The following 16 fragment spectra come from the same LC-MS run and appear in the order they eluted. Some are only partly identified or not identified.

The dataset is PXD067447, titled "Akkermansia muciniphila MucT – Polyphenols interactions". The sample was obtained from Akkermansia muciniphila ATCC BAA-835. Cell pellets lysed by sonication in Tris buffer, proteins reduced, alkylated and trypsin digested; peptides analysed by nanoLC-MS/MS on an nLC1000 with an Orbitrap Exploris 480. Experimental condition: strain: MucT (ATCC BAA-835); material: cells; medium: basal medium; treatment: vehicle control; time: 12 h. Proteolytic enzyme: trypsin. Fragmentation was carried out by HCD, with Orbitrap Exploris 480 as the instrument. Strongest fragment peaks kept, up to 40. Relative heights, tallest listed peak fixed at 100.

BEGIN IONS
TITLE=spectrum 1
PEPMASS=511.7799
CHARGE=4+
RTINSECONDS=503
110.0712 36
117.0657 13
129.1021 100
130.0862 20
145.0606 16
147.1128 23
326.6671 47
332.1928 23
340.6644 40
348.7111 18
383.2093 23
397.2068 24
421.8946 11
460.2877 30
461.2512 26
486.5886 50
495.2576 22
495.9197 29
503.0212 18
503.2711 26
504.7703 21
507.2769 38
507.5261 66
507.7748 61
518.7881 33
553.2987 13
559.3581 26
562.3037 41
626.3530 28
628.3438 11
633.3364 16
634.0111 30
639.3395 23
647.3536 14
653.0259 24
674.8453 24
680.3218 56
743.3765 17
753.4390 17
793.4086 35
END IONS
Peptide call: SGGGRQHLKSPWGHVKGQK [99%]
PTMs: none
Intensity explained: 77%
Bond coverage: 13 of 18
Protein's organism: Akkermansia muciniphila
Order not fixed by the main ion series: G3-H7, G17-Q18
Annotation: Imm-H (110.0712); a(2) (117.0657); y(1)-H2O (129.1021); y(1)-NH3 (130.0862); b(2) (145.0606); y(1) (147.1128); y(3) (332.1928); b(7)++ (340.6644); y(6)++ (348.7111); b(8)++ (397.2068); y(4) (460.2877); b(9)++ (461.2512); b(14)+++ (495.9197); b(10)++ (504.7703); precursor-H2O++++ (507.2769); precursor-NH3++++ (507.5261); precursor-NH3++++ isotope (507.7748); y(9)++ (518.7881); b(11)++ (553.2987); y(5) (559.3581); y(10)++ (562.3037); y(11)++ (626.3530); b(18)+++ (633.3364); y(18)+++ (653.0259); b(13)++ (674.8453); b(7) (680.3218); b(14)++ (743.3765); y(7) (753.4390); b(8) (793.4086)

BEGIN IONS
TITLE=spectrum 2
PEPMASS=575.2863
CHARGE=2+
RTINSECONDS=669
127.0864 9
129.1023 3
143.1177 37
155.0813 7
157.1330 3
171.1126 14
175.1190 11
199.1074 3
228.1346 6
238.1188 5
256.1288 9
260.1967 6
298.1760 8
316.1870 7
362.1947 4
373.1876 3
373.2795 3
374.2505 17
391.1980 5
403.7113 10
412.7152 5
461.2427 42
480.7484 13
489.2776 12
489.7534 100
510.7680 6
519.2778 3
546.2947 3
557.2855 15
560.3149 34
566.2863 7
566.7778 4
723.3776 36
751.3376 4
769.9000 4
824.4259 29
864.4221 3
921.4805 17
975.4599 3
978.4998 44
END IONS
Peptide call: ERISGSCIER [90%]
PTMs: none
Intensity explained: 7%
Bond coverage: 4 of 9
Protein's organism: Akkermansia muciniphila
Order not fixed by the main ion series: S4-E9
Annotation: y(1) (175.1190); y(9)++ (510.7680); precursor-H2O++ (566.2863); precursor-NH3++ (566.7778); y(7) (751.3376); y(8) (864.4221); b(9) (975.4599)
Likely also present: GIGPTYADKAR (2+), giving b(2) (171.1126); b(3) (228.1346); y(3) (374.2505); y(4) (489.2776); y(5) (560.3149); y(6) (723.3776); y(7) (824.4259); y(8) (921.4805); y(9) (978.4998)

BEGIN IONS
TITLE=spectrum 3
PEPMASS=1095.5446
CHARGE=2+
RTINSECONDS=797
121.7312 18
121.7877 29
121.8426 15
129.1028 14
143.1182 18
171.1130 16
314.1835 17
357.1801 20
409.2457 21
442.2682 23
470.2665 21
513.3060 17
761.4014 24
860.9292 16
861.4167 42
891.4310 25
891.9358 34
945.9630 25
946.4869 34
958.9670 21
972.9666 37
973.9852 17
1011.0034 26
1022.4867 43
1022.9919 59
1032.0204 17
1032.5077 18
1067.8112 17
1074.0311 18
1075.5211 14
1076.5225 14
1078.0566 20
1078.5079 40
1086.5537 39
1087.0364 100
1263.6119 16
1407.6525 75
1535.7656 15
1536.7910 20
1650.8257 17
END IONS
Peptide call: GIEGIANKGSSTGQEGGTHYVK [99%]
PTMs: none
Intensity explained: 64%
Bond coverage: 12 of 21
Protein's organism: Akkermansia muciniphila
Order not fixed by the main ion series: G1-I2, A6-N7, G9-S10, S11-T12, G13-E15, G16-H19
Annotation: y(1)-H2O (129.1028); a(2) (143.1182); b(2) (171.1130); internal ANK (314.1835); b(4) (357.1801); y(3) (409.2457); a(5) (442.2682); b(5) (470.2665); y(7) (761.4014); y(17)++ (860.9292); b(19)++ (891.4310); b(19)++ isotope (891.9358); y(19)++ (945.9630); b(20)++ (972.9666); b(21)++ (1022.4867); b(21)++ isotope (1022.9919); y(10) (1075.5211); y(10) isotope (1076.5225); precursor-H2O++ (1086.5537); precursor-NH3++ (1087.0364); y(12) (1263.6119); y(14) (1407.6525); y(15) (1535.7656)

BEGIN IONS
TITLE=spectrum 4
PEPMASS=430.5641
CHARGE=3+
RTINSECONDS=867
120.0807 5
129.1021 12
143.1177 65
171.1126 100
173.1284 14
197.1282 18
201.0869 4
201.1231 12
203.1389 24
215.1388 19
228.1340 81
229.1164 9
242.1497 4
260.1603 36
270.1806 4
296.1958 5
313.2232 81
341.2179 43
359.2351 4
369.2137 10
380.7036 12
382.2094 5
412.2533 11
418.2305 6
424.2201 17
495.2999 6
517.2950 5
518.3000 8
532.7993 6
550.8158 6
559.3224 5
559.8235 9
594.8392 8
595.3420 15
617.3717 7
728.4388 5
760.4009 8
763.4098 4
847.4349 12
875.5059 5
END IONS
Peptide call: EITVSPEQMKK [60%] or something else [40%]
Annotation: y(1)-H2O (129.1021); a(2) (215.1388); y(6)++ (380.7036); y(7)++ (424.2201); y(6) (760.4009); y(7) (847.4349)

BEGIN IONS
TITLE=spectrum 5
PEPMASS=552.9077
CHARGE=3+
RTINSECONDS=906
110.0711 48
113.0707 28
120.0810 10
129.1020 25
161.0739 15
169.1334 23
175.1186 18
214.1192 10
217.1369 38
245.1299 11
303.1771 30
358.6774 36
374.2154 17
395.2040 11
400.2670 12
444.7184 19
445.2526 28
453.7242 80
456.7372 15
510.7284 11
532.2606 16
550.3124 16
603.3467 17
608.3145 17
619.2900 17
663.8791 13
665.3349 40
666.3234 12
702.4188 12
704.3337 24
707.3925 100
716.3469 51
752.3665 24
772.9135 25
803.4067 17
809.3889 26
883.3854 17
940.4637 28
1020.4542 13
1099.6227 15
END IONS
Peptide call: GMM[Oxidation]STIHSYTNDQR [65%] or GM[Oxidation]MSTIHSYTNDQR [25%]
Protein's organism: Akkermansia muciniphila
Annotation (best match): Imm-H (110.0711); a(2) (161.0739); y(1) (175.1186); y(2) (303.1771); y(8)++ (510.7284); y(7) (883.3854); y(8) (1020.4542)

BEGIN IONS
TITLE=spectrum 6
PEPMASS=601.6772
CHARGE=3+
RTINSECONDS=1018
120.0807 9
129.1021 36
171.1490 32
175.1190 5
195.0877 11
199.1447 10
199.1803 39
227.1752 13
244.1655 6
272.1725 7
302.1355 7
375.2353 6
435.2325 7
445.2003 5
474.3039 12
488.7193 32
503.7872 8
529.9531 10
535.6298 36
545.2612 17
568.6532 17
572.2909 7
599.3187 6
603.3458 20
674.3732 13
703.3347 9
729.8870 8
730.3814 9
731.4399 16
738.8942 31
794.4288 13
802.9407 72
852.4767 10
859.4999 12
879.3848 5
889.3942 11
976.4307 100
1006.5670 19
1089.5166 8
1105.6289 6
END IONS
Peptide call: VVKENQVFQKEVISR [99%]
PTMs: none
Intensity explained: 52%
Bond coverage: 12 of 14
Protein's organism: Akkermansia muciniphila
Order not fixed by the main ion series: N5-Q6, I13-S14
Annotation: Imm-F (120.0807); a(2) (171.1490); y(1) (175.1190); b(2) (199.1447); y(3) (375.2353); y(4) (474.3039); y(8)++ (503.7872); y(13)+++ (535.6298); y(14)+++ (568.6532); y(5) (603.3458); y(11)++ (674.3732); y(12)-H2O++ (729.8870); y(12)-NH3++ (730.3814); y(6) (731.4399); y(12)++ (738.8942); y(13)-NH3++ (794.4288); y(13)++ (802.9407); y(14)++ (852.4767); y(7) (859.4999); y(8) (1006.5670); y(9) (1105.6289)
Likely also present: IISGEMHYPR (2+), giving b(2) (227.1752); y(2) (272.1725); y(3) (435.2325); y(4) (572.2909); y(5) (703.3347); y(7) (889.3942); y(8) (976.4307); y(9) (1089.5166)

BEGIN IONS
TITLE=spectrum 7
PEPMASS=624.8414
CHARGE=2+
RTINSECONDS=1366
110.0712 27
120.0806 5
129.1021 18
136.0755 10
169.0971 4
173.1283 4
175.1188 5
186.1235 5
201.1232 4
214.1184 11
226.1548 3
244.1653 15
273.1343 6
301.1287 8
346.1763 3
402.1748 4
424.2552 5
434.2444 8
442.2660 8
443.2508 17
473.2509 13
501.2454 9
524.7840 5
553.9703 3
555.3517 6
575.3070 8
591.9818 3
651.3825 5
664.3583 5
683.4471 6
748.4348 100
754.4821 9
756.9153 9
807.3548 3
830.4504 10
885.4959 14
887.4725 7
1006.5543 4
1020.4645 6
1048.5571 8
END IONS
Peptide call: VTYHPSYLLR [99%]
PTMs: none
Intensity explained: 64%
Bond coverage: 6 of 9
Protein's organism: Akkermansia muciniphila
Order not fixed by the main ion series: S6-L9
Annotation: Imm-H (110.0712); Imm-Y (136.0755); a(2) (173.1283); y(1) (175.1188); b(2) (201.1232); internal YH-CO (273.1343); internal YH (301.1287); b(3)-H2O (346.1763); internal TYH (402.1748); y(7)-H2O++ (434.2444); y(7)++ (443.2508); a(4) (473.2509); b(4) (501.2454); y(8)++ (524.7840); y(9)++ (575.3070); y(5) (651.3825); y(6) (748.4348); y(7) (885.4959); y(8) (1048.5571)
Likely also present: VNFGKTEEDVAKLPTPK (3+), giving b(2) (214.1184); y(2) (244.1653); y(4) (442.2660); y(5) (555.3517); y(6) (683.4471); y(7) (754.4821); b(9) (1020.4645)

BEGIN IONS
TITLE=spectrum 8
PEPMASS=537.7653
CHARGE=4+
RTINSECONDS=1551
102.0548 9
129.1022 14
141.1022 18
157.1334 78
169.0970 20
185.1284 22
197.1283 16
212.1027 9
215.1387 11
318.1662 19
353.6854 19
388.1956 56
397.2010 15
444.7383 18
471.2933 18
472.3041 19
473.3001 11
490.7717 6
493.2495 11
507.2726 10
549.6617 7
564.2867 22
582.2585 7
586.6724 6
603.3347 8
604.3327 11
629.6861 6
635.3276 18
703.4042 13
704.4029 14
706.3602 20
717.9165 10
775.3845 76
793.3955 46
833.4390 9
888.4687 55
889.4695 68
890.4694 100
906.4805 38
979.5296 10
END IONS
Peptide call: TVDDFRHEYIIADTPEAR [60%] or something else [40%]
Annotation: Imm-E (102.0548); b(9)++ (582.2585)

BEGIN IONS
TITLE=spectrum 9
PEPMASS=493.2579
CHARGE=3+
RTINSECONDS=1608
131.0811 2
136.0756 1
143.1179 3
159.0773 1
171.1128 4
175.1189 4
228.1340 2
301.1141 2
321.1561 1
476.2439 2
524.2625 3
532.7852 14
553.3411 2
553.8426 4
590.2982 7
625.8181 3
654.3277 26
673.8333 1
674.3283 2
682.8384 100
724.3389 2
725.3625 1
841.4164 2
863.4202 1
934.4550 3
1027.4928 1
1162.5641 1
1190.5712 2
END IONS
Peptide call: LGGADIARAEWYR [99%]
PTMs: none
Intensity explained: 92%
Bond coverage: 9 of 12
Protein's organism: Akkermansia muciniphila
Order not fixed by the main ion series: A7-R8, A9-E10, W11-Y12
Annotation: Imm-Y (136.0756); a(2) (143.1179); b(2) (171.1128); y(1) (175.1189); b(3) (228.1340); internal GGAD (301.1141); y(2)-NH3 (321.1561); y(7)++ (476.2439); y(3) (524.2625); y(8)++ (532.7852); y(9)++ (590.2982); y(10)++ (625.8181); y(11)++ (654.3277); y(12)-H2O++ (673.8333); y(12)-NH3++ (674.3283); y(12)++ (682.8384); y(5) (724.3389); y(6)-NH3 (863.4202); y(7)-NH3 (934.4550); y(9)-NH3 (1162.5641)

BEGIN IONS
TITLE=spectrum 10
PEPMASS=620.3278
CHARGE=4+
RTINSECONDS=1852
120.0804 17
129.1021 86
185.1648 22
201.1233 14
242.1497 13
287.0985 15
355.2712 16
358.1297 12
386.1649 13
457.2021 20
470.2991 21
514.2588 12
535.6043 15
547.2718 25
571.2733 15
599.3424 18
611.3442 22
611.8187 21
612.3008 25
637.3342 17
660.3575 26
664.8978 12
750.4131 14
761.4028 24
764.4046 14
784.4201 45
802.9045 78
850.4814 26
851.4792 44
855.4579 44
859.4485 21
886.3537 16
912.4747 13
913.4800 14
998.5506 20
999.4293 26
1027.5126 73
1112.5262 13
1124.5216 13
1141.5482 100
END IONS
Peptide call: STKRPGSDLRYDLDITLEEAAK [60%] or something else [40%]
Annotation: y(1)-H2O (129.1021); y(2)-NH3 (201.1233); b(14)+++ (535.6043); y(5) (547.2718); y(6) (660.3575); y(7) (761.4028); b(14)++ (802.9045); b(15)++ (859.4485)

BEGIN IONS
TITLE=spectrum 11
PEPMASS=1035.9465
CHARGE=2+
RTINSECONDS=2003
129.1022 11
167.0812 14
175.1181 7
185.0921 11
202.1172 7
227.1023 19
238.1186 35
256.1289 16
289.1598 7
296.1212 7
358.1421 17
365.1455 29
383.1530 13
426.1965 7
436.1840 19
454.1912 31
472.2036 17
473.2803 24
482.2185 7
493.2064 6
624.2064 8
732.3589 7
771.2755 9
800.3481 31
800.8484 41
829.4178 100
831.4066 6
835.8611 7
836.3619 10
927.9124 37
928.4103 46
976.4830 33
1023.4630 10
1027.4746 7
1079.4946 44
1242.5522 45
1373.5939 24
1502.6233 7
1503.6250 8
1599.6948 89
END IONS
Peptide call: ESPSAPEMYCFPGSDAINR [99%]
PTMs: none
Intensity explained: 86%
Bond coverage: 13 of 18
Protein's organism: Akkermansia muciniphila
Order not fixed by the main ion series: E1-S2, P3-S4, G13-D15, A16-I17
Annotation: internal SP-H2O (167.0812); y(1) (175.1181); internal SP (185.0921); internal PE (227.1023); internal PSA-H2O (238.1186); internal PSA (256.1289); y(2) (289.1598); b(3)-H2O (296.1212); internal PEM (358.1421); b(4)-H2O (383.1530); b(5)-H2O (454.1912); b(5) (472.2036); y(4) (473.2803); y(7) (732.3589); y(14)++ (800.3481); y(14)++ isotope (800.8484); y(8) (829.4178); y(15)++ (835.8611); y(15)++ isotope (836.3619); y(17)++ (927.9124); y(17)++ isotope (928.4103); y(9) (976.4830); y(10) (1079.4946); y(11) (1242.5522); y(12) (1373.5939); y(13) (1502.6233); y(13) isotope (1503.6250); y(14) (1599.6948)

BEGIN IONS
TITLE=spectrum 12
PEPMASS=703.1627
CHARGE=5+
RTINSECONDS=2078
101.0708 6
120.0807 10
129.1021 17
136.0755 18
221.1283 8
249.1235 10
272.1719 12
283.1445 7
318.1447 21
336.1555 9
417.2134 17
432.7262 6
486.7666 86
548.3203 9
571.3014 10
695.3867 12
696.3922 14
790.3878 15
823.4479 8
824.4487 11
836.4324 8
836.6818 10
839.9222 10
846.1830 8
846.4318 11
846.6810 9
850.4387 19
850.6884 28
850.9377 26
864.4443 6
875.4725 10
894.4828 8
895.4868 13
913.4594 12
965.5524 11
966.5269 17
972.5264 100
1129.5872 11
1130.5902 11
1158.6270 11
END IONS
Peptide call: LGNGNYHEWIEGKEKLAPIFEKYDHPLWK [60%] or something else [40%]
Annotation: Imm-F (120.0807); y(1)-H2O (129.1021); Imm-Y (136.0755); y(4)++ (272.1719)
Likely also present: TFSVPPGFQSALR (2+), giving b(2) (249.1235); b(3) (336.1555); y(8) (875.4725); y(9) (972.5264); y(11) (1158.6270)

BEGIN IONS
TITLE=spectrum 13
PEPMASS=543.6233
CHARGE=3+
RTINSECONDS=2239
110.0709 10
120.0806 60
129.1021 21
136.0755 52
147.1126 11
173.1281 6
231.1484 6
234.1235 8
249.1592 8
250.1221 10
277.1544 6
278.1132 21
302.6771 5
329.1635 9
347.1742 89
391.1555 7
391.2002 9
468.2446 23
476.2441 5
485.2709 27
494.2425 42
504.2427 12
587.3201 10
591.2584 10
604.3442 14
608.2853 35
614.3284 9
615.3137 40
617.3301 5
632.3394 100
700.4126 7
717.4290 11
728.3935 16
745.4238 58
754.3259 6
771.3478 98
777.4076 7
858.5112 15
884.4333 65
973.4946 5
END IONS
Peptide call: KLENFLIYNFPCK [99%]
PTMs: none
Intensity explained: 92%
Bond coverage: 9 of 12
Protein's organism: Akkermansia muciniphila
Order not fixed by the main ion series: K1-N4
Annotation: Imm-F (120.0806); y(1)-H2O (129.1021); Imm-Y (136.0755); y(1) (147.1126); internal IY-CO (249.1592); y(2) (250.1221); internal IY (277.1544); internal YN (278.1132); y(3)-H2O (329.1635); y(3) (347.1742); internal IYN (391.2002); b(4)-NH3 (468.2446); b(4) (485.2709); y(4) (494.2425); internal LENF (504.2427); y(5)-NH3 (591.2584); a(5) (604.3442); y(5) (608.2853); b(5)-H2O (614.3284); b(5)-NH3 (615.3137); b(5) (632.3394); a(6) (717.4290); b(6)-NH3 (728.3935); b(6) (745.4238); y(6)-NH3 (754.3259); y(6) (771.3478); b(7) (858.5112); y(7) (884.4333)

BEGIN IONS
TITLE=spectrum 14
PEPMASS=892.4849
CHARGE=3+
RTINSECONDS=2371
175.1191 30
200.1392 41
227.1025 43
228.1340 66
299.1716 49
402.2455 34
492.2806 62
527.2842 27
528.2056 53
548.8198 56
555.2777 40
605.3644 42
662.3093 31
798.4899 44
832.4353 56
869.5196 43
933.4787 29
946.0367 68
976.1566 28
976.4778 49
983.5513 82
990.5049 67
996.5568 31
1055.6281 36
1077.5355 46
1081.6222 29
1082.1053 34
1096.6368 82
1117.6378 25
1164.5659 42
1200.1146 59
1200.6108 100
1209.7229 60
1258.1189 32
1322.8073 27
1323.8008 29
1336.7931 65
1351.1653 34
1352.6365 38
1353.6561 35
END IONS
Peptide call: AGQDAAGLTPAASLDPLASVAPDLVAKR [90%]
PTMs: none
Intensity explained: 19%
Bond coverage: 8 of 27
Protein's organism: Akkermansia muciniphila
Order not fixed by the main ion series: A1-A6, G7-L8, P10-D15, P16-A18, S19-V20, P22-K27
Annotation: y(1) (175.1191); y(7) (798.4899); y(8) (869.5196); y(19)++ (946.0367); y(20)++ (996.5568); y(10) (1055.6281); y(22)++ (1081.6222); y(13) (1336.7931)
Likely also present: RILLTEQEILLSTSSGTGLMEGAVR (3+), giving y(4) (402.2455); y(8) (832.4353); y(9) (933.4787); b(8) (983.5513); y(10) (990.5049); y(11) (1077.5355); b(9) (1096.6368); y(12) (1164.5659); b(10) (1209.7229); b(11) (1322.8073)

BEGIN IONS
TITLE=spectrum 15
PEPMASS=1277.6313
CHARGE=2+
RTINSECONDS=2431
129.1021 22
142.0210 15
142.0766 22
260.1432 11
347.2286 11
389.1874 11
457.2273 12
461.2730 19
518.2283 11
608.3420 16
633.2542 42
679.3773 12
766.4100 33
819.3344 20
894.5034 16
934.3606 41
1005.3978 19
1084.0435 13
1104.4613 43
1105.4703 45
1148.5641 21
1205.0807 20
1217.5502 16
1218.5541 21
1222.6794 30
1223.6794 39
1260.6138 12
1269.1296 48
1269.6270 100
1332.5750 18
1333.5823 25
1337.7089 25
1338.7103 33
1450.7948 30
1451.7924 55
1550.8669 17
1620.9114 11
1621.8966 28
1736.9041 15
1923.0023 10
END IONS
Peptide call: MKEEDWDAVLDTNLKSAFNTVK [99%]
PTMs: none
Intensity explained: 60%
Bond coverage: 16 of 21
Protein's organism: Akkermansia muciniphila
Order not fixed by the main ion series: M1-K2, T12-L14, T20-K22
Annotation: y(1)-H2O (129.1021); b(2) (260.1432); y(3) (347.2286); b(3) (389.1874); y(4) (461.2730); b(4) (518.2283); y(5) (608.3420); b(5) (633.2542); y(6) (679.3773); y(7) (766.4100); b(6) (819.3344); y(8) (894.5034); b(7) (934.3606); b(8) (1005.3978); b(9) (1104.4613); b(9) isotope (1105.4703); b(10) (1217.5502); b(10) isotope (1218.5541); y(11) (1222.6794); y(11) isotope (1223.6794); b(11) (1332.5750); b(11) isotope (1333.5823); y(12) (1337.7089); y(12) isotope (1338.7103); y(13) (1450.7948)

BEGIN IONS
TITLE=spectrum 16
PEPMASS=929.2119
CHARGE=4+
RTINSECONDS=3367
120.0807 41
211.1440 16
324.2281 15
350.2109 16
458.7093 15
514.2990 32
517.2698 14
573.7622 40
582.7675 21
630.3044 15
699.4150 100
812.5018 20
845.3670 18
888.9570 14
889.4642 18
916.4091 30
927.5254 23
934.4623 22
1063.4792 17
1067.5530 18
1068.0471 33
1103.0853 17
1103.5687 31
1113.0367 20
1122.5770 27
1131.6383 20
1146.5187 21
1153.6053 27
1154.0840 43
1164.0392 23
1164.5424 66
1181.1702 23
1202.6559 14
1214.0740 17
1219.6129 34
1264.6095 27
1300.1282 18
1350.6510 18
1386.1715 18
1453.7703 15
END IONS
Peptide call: TGRAEASGDAFTIMTADELDFAAAVENFIGKPIER [90%]
PTMs: none
Intensity explained: 58%
Bond coverage: 11 of 34
Protein's organism: Akkermansia muciniphila
Order not fixed by the main ion series: T1-D9, I13-M14, T15-A16, D17-L19, D20-V25, E26-F28, G30-K31, P32-R35
Annotation: Imm-F (120.0807); internal PI (211.1440); y(6)++ (350.2109); b(10)++ (458.7093); y(4) (514.2990); b(12)-H2O++ (573.7622); b(12)++ (582.7675); b(13)-H2O++ (630.3044); y(6) (699.4150); y(7) (812.5018); b(9) (845.3670); y(16)++ (888.9570); y(16)++ isotope (889.4642); b(10) (916.4091); b(11) (1063.4792); y(19)++ (1067.5530); y(19)++ isotope (1068.0471); b(12)-H2O (1146.5187); y(21)++ (1153.6053); b(12) (1164.5424); y(10) (1202.6559)